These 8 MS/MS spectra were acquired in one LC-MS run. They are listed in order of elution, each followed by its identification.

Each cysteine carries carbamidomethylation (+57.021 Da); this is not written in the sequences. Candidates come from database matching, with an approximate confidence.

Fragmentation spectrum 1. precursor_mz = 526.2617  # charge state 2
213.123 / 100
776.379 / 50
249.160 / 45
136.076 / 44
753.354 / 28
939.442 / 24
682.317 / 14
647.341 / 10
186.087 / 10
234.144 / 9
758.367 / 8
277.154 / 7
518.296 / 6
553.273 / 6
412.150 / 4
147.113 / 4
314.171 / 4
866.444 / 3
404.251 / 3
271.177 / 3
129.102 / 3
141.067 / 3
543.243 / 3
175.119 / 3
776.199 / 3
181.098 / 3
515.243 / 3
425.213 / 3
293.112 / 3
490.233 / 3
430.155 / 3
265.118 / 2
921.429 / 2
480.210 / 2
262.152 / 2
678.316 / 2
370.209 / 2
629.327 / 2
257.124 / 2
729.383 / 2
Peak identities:
136.08  imm Y
175.12  y1
186.09  b3
262.15  y2
314.17  int. LAE
370.21  b5
425.21  y3
553.27  y4
682.32  y5
753.35  y6
866.44  y7
Leading candidate: GGALAEQYSR [0.99]

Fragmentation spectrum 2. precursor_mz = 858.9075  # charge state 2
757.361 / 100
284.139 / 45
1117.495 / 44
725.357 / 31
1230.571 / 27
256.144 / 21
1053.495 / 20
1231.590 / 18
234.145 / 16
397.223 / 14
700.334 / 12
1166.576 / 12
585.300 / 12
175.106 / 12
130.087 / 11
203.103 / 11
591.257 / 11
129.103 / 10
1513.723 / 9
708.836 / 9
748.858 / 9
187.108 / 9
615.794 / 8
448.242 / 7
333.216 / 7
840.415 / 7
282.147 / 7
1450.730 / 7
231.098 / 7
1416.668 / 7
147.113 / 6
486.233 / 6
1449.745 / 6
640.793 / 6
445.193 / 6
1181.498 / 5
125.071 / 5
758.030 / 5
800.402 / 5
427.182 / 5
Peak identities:
129.10  y1-H2O
130.09  y1-NH3
147.11  y1
175.11  a2
187.11  int. VS
203.10  b2
234.15  y2
256.14  int. PW-CO
282.15  b3-H2O
284.14  int. PW
333.22  y3
397.22  int. PWL
448.24  y4
486.23  b4
585.30  y5
615.79  y11²⁺
700.33  y6
708.84  y12²⁺
725.36  y13-CH4SO²⁺
757.36  y13²⁺
1053.50  y10-CH4SO
1117.50  y10
1166.58  y11-CH4SO
1230.57  y11
1416.67  y12
1513.72  y13
Leading candidate: TTPWLGM(ox)NVDHDVSK selected as M+1 [0.99]

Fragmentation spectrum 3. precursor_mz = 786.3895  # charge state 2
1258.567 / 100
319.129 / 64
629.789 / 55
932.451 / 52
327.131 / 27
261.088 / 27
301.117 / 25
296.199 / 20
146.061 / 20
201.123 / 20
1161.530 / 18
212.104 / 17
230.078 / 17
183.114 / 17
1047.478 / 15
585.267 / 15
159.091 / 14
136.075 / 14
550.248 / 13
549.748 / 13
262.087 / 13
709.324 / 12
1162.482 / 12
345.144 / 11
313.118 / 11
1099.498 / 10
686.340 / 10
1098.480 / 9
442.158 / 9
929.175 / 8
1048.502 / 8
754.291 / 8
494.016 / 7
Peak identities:
136.08  imm Y
183.11  b2-H2O
201.12  b2
212.10  int. PN
230.08  int. ND
296.20  b3-H2O
327.13  int. PND
550.25  y5
629.79  y11²⁺
686.34  y12²⁺
709.32  int. PNDPER
932.45  y8
1047.48  y9
1161.53  y10
1258.57  y11
Leading candidate: VTIPNDPERPYEAA [0.90]

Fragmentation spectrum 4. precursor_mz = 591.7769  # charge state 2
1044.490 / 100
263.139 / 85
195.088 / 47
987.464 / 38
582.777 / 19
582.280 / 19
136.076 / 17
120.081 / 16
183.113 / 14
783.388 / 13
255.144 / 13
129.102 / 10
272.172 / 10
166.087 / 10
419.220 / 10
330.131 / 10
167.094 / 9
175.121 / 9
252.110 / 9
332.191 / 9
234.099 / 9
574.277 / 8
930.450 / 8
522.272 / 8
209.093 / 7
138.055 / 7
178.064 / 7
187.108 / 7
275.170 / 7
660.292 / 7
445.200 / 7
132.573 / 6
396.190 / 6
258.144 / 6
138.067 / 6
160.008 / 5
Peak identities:
120.08  imm F
136.08  imm Y
167.09  a2
175.12  y1
195.09  b2
234.10  b3-H2O
252.11  b3
255.14  y2-NH3
272.17  y2
522.27  y4
582.28  p-H2O²⁺
582.78  p-H2O²⁺ 13C
660.29  b6
783.39  y6
930.45  y7
987.46  y8
1044.49  y9
Leading candidate: HGGFNFSYPR selected as M+1 [0.99]

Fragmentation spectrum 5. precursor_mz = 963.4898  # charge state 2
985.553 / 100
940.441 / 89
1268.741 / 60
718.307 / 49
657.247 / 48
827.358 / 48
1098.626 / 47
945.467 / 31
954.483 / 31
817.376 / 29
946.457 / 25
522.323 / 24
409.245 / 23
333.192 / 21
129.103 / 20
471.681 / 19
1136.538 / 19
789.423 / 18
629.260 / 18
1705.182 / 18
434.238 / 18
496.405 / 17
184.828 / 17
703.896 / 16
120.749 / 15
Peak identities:
129.10  y1-H2O
333.19  y2
434.24  y3
657.25  b7
789.42  y6
827.36  b9
940.44  b10
954.48  p-NH3²⁺
985.55  y8
1098.63  y9
1136.54  b12
1268.74  y11
Leading candidate: GSCSAGHGILPVVQQTWK selected as M+1 [0.90]

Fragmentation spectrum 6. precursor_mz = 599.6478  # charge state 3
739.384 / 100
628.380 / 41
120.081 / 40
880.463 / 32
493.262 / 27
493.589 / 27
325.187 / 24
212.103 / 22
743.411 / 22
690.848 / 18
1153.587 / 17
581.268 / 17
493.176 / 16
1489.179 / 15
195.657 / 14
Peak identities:
120.08  imm F
212.10  int. PN
325.19  int. IPN
493.26  y13³⁺
628.38  y6
690.85  y12²⁺
739.38  y13²⁺
743.41  y7
880.46  y8
1153.59  y10
Leading candidate: FGIPNLCLHDSPLGVR selected as M+2 [0.90]

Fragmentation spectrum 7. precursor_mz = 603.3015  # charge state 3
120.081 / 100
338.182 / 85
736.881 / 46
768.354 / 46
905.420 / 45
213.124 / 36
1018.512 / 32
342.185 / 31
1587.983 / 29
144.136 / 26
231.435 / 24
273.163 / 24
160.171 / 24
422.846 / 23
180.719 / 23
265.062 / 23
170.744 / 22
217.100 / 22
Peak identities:
120.08  imm F
217.10  b2-H2O
338.18  y2
342.19  int. PML
736.88  y12²⁺
768.35  y6
905.42  y7
1018.51  y8
Leading candidate: FSTPMLIIHSDLDYR [0.90]

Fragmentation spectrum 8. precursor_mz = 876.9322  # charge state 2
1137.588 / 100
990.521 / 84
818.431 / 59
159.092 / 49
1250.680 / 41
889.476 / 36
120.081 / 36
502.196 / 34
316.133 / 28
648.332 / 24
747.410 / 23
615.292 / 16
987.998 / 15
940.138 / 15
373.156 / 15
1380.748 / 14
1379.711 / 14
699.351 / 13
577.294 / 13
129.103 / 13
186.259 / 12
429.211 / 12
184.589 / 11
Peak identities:
120.08  imm F
159.09  imm W
373.16  b3
429.21  int. WEL
502.20  b4
577.29  y5
648.33  y6
747.41  y7
818.43  y8
889.48  y9
990.52  y10
1137.59  y11
1250.68  y12
1379.71  y13
Leading candidate: ADWELFTAAVASESVR selected as M+1 [0.99]

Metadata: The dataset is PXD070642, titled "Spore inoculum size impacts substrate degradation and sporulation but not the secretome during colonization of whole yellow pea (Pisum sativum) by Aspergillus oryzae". The study covers Lathyrus oleraceus and Aspergillus oryzae RIB40. Aqueous extracts of colonized peas; SDC lysis, TCEP/CAA reduction-alkylation, Lys-C/trypsin digestion, C18 cleanup; nanoLC C18 85 min gradient, Orbitrap Exploris 480 DDA HCD, technical triplicates. For digestion, trypsin was used. The instrument was Orbitrap Exploris 480.